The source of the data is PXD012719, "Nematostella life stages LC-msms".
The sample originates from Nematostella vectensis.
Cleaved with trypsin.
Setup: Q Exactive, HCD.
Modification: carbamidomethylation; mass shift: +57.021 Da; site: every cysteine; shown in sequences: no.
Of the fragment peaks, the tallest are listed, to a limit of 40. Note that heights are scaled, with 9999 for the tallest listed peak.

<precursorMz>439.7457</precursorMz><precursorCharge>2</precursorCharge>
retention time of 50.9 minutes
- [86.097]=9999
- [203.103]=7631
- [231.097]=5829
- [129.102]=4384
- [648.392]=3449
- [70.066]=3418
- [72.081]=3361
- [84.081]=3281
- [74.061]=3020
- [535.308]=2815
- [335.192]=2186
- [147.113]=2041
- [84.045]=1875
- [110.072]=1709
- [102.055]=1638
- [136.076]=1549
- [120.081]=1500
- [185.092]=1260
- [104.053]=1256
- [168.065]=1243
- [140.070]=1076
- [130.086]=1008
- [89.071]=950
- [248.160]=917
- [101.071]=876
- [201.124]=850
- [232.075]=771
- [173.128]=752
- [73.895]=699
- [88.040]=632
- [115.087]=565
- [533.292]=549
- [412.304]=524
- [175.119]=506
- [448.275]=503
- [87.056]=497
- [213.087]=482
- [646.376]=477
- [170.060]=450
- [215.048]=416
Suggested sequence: TEISISTK (99%)
PTMs: none
Calculated mass: 877.4757 Da
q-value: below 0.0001
Protein: ADF-H domain-containing protein (NEMVEDRAFT_v1g181605, A7RT59)
Protein positions: 165-172
Organism: Nematostella vectensis
Precursor neutral mass: 877.477 Da
Peak labels: [(74.061, "a1"), (84.045, "imm(E-H2O)"), (84.081, "imm(K-NH3)"), (86.097, "imm(L/I)"), (102.055, "imm(E)"), (129.102, "y1-H2O"), (130.086, "y1-NH3"), (147.113, "y1"), (173.128, "int(IS-CO)"), (201.124, "int(IS)"), (203.103, "a2"), (213.087, "b2-H2O"), (231.097, "b2"), (248.160, "y2"), (335.192, "y3"), (448.275, "y4"), (535.308, "y5"), (648.392, "y6")]